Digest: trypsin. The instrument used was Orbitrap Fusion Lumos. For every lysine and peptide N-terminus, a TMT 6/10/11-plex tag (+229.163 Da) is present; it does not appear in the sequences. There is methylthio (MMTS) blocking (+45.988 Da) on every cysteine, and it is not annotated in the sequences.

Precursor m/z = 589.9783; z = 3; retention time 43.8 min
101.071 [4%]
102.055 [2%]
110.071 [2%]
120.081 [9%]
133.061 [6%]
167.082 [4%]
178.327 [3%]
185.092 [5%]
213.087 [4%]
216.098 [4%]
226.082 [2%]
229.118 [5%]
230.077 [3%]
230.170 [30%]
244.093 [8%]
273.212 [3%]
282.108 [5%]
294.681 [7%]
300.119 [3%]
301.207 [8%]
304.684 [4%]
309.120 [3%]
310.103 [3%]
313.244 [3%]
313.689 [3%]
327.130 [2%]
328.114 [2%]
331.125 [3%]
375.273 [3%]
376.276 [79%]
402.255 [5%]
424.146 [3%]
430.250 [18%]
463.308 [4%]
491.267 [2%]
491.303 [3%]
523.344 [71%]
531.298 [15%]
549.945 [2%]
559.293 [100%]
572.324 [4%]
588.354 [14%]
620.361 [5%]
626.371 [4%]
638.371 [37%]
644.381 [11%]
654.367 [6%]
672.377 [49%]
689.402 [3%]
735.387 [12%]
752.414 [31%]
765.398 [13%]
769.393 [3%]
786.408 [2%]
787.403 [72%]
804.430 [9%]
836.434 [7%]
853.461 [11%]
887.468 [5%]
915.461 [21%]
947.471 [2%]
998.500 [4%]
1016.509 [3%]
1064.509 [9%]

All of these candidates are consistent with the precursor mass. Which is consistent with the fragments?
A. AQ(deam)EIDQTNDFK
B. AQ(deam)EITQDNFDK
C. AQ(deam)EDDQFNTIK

Answer: A
Matched b and y fragment ions: 13 for A, 9 for B and 4 for C.

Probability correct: 99%
Assigned peaks: Q immonium (101.07), E immonium (102.06), F immonium (120.08), internal TN (216.10), internal ID (229.12), internal ND (230.08), tag ion (230.17), internal DQ (244.09), a1 (273.21), b1 (301.21), internal TND (331.13), y1 (376.28), a2 (402.26), b2 (430.25), y6²⁺ (491.27), y2 (523.34), a3 (531.30), b3 (559.29), y3-H2O (620.36), y3 (638.37), a4 (644.38), b4-H2O (654.37), b4 (672.38), y4-NH3 (735.39), y4 (752.41), b5-H2O (769.39), b5 (787.40), y5-NH3 (836.43), y5 (853.46), a6 (887.47), b6 (915.46), b7-H2O (998.50), b7 (1016.51)